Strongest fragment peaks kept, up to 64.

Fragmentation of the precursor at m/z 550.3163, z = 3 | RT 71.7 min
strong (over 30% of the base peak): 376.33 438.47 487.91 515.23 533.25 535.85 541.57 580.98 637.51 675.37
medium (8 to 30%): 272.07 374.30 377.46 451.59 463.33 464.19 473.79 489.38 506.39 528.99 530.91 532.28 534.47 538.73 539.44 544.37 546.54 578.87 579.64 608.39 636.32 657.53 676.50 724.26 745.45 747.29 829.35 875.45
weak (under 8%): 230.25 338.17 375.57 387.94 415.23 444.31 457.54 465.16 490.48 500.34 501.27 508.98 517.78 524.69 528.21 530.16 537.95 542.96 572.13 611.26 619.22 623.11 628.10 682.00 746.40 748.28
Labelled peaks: [(376.33, "y1"), (377.46, "y1 iso1"), (387.94, "y5(2+)"), (438.47, "b5(2+)"), (487.91, "b6(2+)"), (489.38, "y2"), (490.48, "y2 iso1"), (506.39, "b2"), (544.37, "precursor-H2O(3+)"), (546.54, "y3"), (580.98, "b8(2+)"), (619.22, "b3"), (657.53, "y4-H2O"), (675.37, "y4"), (676.50, "y4 iso1"), (747.29, "b4"), (748.28, "b4 iso1"), (875.45, "b5")]
First choice: (tmt)-M(ox)ELQQVEGLK(tmt) 0.99
Theoretical neutral mass: 1647.9271 Da
Matched intensity: 43%
From protein: RUN and FYVE domain-containing protein 1 (RUFY1, Q96T51)
Protein positions: 577-586
Observed mass: 1647.927 Da
Stretches of unproven order: M1-E2

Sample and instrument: The sample was taken from Homo sapiens. Conditions of this sample: run type: fraction series; material: hiPSC-derived pancreatic endocrine cells and adult pancreatic islets (mixed in TMT pool); extract: basic pH reversed-phase peptide fraction. The digest was prepared with trypsin. Spectra from Orbitrap Fusion, fragmentation method CID. Fragment masses are of low resolution, good to about 0.5 m/z.